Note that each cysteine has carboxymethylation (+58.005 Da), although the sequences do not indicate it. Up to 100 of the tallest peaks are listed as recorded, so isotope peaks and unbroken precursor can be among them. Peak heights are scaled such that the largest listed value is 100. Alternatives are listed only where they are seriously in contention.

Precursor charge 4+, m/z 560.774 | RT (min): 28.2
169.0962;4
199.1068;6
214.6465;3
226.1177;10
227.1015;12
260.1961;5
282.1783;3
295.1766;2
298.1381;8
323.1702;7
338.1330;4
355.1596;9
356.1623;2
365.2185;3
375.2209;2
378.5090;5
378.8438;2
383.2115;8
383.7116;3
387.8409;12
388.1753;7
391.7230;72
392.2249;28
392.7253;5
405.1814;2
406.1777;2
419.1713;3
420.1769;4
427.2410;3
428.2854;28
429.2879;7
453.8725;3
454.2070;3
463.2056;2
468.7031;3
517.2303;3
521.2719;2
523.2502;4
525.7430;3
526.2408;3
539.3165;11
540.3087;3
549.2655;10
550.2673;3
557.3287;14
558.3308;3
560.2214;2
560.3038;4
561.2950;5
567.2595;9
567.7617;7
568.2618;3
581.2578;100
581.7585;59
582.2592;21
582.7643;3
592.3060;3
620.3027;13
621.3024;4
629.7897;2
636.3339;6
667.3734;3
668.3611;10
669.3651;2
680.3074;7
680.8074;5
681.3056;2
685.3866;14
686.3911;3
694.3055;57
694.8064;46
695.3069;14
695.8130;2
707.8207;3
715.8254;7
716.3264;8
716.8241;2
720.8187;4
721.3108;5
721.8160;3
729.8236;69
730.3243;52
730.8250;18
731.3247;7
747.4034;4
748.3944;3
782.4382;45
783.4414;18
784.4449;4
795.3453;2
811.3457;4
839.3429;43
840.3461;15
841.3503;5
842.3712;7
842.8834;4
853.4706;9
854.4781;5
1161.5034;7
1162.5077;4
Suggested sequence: TCRPEGHPPQPEAPQEPALK (high, 99%)
Mods: only the fixed ones; Molecular formula: C96H150N28O32S; Theoretical neutral mass: 2239.0692 Da; Protein match: Fibulin-2 (FBLN2, P98095); Location: 643-662; Neutral mass: 2239.067 Da; Residues whose order the peaks leave open: T1-R3, P4-H7, P17-A18, L19-K20
Labelled peaks: 169.10 internal-AP, 199.11 internal-PE-CO, 214.65 y4++, 226.12 internal-PQ, 227.10 internal-PE, 260.20 y2, 282.18 internal-PAL, 298.14 internal-PEA, 323.17 internal-PPQ, 355.16 internal-QPE, 356.16 internal-QPE iso1, 383.21 y7-NH3++, 383.71 y7-NH3++ iso1, 387.84 b10+++, 388.18 b10+++ iso1, 391.72 y7++, 392.22 y7++ iso1, 392.73 y7++ iso2, 419.17 b3, 420.18 b7++, 427.24 y8++, 428.29 y4, 429.29 y4 iso1, 463.21 b12+++, 468.70 b8++, 517.23 b9++, 523.25 internal-PQPEA, 539.32 y5-H2O, 549.27 internal-PPQPE, 550.27 internal-PPQPE iso1, 557.33 y5, 558.33 y5 iso1, 581.26 b10++, 581.76 b10++ iso1, 582.26 b10++ iso2, 582.76 b10++ iso3, 620.30 internal-PPQPEA, 621.30 internal-PPQPEA iso1, 629.79 b11++, 636.33 internal-PQEPAL, 667.37 y6-H2O, 668.36 y6-NH3, 669.37 y6-NH3 iso1, 685.39 y6, 686.39 y6 iso1, 694.31 b12++, 694.81 b12++ iso1, 695.31 b12++ iso2, 695.81 b12++ iso3, 720.82 b13-H2O++, 721.31 b13-NH3++, 721.82 b13-NH3++ iso1, 729.82 b13++, 730.32 b13++ iso1, 730.83 b13++ iso2, 731.32 b13++ iso3, 782.44 y7, 783.44 y7 iso1, 784.44 y7 iso2, 811.35 a7, 839.34 b7, 840.35 b7 iso1, 841.35 b7 iso2, 842.37 b15++, 853.47 y8, 854.48 y8 iso1, 1161.50 b10, 1162.51 b10 iso1

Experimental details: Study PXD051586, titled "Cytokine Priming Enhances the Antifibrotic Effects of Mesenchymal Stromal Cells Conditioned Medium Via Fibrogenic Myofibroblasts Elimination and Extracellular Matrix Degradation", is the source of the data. Species of origin: Homo sapiens. Protease: trypsin. Analysis was carried out on Orbitrap Fusion.